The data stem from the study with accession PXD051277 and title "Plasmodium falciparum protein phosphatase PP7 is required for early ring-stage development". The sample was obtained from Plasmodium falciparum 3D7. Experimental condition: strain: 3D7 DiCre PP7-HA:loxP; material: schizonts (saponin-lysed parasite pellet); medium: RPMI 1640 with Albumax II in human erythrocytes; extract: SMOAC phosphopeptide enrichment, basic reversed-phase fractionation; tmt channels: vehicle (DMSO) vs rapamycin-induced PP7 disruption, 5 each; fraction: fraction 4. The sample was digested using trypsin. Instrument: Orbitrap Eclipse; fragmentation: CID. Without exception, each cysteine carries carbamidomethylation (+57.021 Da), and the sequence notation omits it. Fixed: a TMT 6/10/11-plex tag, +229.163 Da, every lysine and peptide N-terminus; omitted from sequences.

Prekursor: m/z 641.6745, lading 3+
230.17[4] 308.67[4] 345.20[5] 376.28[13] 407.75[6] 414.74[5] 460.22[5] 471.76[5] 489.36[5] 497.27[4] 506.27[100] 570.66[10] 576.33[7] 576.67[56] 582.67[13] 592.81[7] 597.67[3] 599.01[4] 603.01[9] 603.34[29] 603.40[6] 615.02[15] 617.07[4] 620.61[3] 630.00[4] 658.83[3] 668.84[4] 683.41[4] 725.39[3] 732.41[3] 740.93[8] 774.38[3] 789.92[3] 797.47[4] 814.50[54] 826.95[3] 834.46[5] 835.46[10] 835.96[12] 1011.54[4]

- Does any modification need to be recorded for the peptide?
  Yes, as follows: phosphorylation on S7.

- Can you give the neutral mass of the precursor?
  1922.002 Da, i.e. (m/z − 1.00728) × 3.

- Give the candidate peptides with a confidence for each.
  DDRVINS(ph)PNNIK
Confidence: high, 99%
Also possible: nothing close

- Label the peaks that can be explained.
  y1 376.28; y2 489.36; y3 603.40; y5 814.50; y5^2+ 407.75; y10^2+ 732.41; y11^2+ 789.92; b1 345.20; b2 460.22; b3^2+ 308.67; b5^2+ 414.74; b6^2+ 471.76; b11^2+ 774.38; y5-17 797.47; y10-98^2+ 683.41; y11-98^2+ 740.93; b7-98 1011.54; b7-98^2+ 506.27; b10-98^2+ 668.84; b11-98^2+ 725.39; intact tag 230.17

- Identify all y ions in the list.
  y1, y2, y3, y5, y10 and y11.

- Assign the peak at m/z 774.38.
  The annotation at m/z 774.38 is b11^2+, which stands for the first 11 residues (DDRVINSPNNI), charge 2+.

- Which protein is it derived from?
  Serine/threonine protein kinase (PF3D7_1443000, Q8IL41), residues 405 to 416.